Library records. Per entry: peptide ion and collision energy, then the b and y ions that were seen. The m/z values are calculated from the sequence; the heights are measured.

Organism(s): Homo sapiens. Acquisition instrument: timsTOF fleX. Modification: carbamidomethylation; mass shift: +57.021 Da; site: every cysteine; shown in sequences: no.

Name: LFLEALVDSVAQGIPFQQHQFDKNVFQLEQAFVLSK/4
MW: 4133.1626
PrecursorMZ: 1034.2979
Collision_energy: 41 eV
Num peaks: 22
234.145 23 y2
261.160 90 b2
374.244 64 b3
446.297 61 y4
503.286 46 b4
574.324 95 b5
593.366 49 y5
687.408 100 b6
786.476 45 b7
901.503 46 b8
921.504 84 y8
988.535 21 b9
1034.588 42 y9
1087.603 18 b10
1089.571 73 y18²⁺
1111.584 69 b20²⁺
1158.641 40 b11
1286.699 22 b12
1309.715 27 y11
1339.690 69 y22²⁺
1343.721 37 b13
1456.805 16 b14

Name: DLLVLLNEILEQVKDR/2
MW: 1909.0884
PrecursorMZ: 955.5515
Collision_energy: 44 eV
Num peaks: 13
229.118 76 b2
290.146 67 y2
441.271 74 b4
517.309 49 y4
554.355 83 b5
667.439 59 b6
774.410 53 y6
1000.579 42 y8
1129.621 37 y9
1243.664 33 y10
1265.735 44 b11
1356.748 25 y11
1469.832 100 y12

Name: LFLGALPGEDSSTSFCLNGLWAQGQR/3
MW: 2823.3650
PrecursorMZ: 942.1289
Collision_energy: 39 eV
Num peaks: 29
261.160 21 b2
360.199 19 y3
373.191 51 y6²⁺
431.265 20 b4
488.258 33 y4
502.302 44 b5
559.295 77 y5
571.807 28 y10²⁺
615.386 74 b6
651.822 55 y11²⁺
712.439 29 b7
745.374 100 y6
769.461 12 b8
858.458 26 y7
898.503 25 b9
915.480 22 y8
963.942 29 y17²⁺
1013.530 20 b10
1029.522 31 y9
1056.974 40 y19²⁺
1100.562 21 b11
1105.500 57 y20²⁺
1142.607 5 y10
1187.594 34 b12
1226.072 18 y23²⁺
1282.614 36 y24²⁺
1288.642 24 b13
1302.637 22 y11
1375.674 5 b14

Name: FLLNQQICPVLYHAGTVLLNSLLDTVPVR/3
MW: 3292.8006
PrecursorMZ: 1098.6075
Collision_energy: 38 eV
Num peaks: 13
371.240 44 y3
374.244 100 b3
571.356 37 y5
686.383 50 y6
857.488 60 b7
877.956 54 b15²⁺
903.018 27 y17²⁺
912.551 43 y8
1091.098 74 b19²⁺
1219.167 53 y22²⁺
1248.178 29 b22²⁺
1403.768 49 y25²⁺
1462.291 22 b26²⁺

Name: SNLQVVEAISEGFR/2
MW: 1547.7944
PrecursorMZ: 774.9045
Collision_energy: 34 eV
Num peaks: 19
202.082 100 b2
315.166 24 b3
379.209 40 y3
443.225 58 b4
508.251 63 y4
542.293 40 b5
595.283 44 y5
641.362 31 b6
708.367 14 y6
770.404 32 b7
779.405 53 y7
841.441 19 b8
908.447 39 y8
954.525 18 b9
1007.516 46 y9
1041.557 31 b10
1106.584 46 y10
1170.600 34 b11
1234.643 36 y11

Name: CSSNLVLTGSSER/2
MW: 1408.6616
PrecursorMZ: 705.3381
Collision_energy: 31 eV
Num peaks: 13
335.102 77 b3
449.145 60 b4
535.247 54 y5
562.229 57 b5
636.295 57 y6
661.297 30 b6
749.379 86 y7
774.381 43 b7
848.447 100 y8
932.451 34 b9
961.531 60 y9
1162.606 17 y11
1249.638 20 y12

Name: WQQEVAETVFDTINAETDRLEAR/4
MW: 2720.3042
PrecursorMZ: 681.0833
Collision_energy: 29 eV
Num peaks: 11
572.246 52 b4
587.794 67 y10²⁺
644.336 58 y11²⁺
671.315 64 b5
694.860 63 y12²⁺
742.352 8 b6
752.374 25 y13²⁺
825.908 100 y14²⁺
871.394 52 b7
925.966 60 y16²⁺
1071.510 54 b9

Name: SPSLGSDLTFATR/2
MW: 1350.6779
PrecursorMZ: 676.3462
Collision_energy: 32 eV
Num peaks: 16
272.124 80 b3
347.204 99 y3
442.230 100 b5
494.272 88 y4
595.320 81 y5
644.289 63 b7
708.404 78 y6
757.373 50 b8
823.431 30 y7
858.420 38 b9
910.463 32 y8
967.484 80 y9
1005.489 33 b10
1076.526 31 b11
1080.568 96 y10
1167.600 54 y11

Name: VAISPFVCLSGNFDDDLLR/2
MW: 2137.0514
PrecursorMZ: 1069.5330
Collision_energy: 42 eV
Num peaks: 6
714.419 100 b7
874.449 100 b8
987.533 42 b9
1064.501 70 y9
1074.565 34 b10
1151.533 69 y10

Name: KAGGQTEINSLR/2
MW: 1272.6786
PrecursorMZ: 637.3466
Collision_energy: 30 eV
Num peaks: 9
375.235 91 y3
489.278 100 y4
602.362 77 y5
672.331 86 b7
832.452 89 y7
899.458 41 b9
960.511 94 y8
1074.554 95 y10
1099.574 69 b11